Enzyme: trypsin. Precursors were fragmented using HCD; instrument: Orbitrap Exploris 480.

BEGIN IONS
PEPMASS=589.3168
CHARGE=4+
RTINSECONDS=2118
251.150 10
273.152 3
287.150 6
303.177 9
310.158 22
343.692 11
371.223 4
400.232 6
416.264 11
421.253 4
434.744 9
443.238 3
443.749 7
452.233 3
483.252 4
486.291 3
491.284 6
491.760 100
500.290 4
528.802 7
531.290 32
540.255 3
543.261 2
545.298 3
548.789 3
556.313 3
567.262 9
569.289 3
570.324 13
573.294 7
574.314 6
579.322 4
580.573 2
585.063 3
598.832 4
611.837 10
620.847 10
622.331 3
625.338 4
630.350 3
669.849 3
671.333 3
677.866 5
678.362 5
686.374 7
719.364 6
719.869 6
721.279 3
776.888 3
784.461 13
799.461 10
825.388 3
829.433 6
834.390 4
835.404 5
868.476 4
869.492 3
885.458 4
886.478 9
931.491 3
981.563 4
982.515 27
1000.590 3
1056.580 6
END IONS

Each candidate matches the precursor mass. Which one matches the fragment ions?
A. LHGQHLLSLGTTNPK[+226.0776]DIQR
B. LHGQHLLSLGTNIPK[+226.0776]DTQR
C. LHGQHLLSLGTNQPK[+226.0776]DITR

A
Per candidate, the matched b and y ions number 21 for A, 14 for B and 13 for C.

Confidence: 90%
Marked peaks: y6 2+ at 491.76 | y4 at 531.29 | y6 at 982.52 | b11-H2O 2+ at 570.32 | y3 at 416.26 | b6 2+ at 343.69 | b2 at 251.15 | b12-H2O 2+ at 620.85 | b7 at 799.46 | y2 at 303.18 | b8 at 886.48 | PK[+226.0776]D internal at 567.26 | b8-H2O 2+ at 434.74 | b5 at 573.29 | b8 2+ at 443.75 | b6 at 686.37 | b10 2+ at 528.80 | b7 2+ at 400.23 | b9-H2O 2+ at 491.28 | b10 at 1056.58 | b5 2+ at 287.15 | b13-NH3 2+ at 678.36 | b13-H2O 2+ at 677.87 | b8-H2O at 868.48 | b9 2+ at 500.29 | y5 at 885.46 | y6-NH3 2+ at 483.25 | b11 2+ at 579.32 | b9-H2O at 981.56 | a5 at 545.30 | PK[+226.0776] internal at 452.23 | parent-NH3 4+ at 585.06 | y7 2+ at 548.79 | y5 2+ at 443.24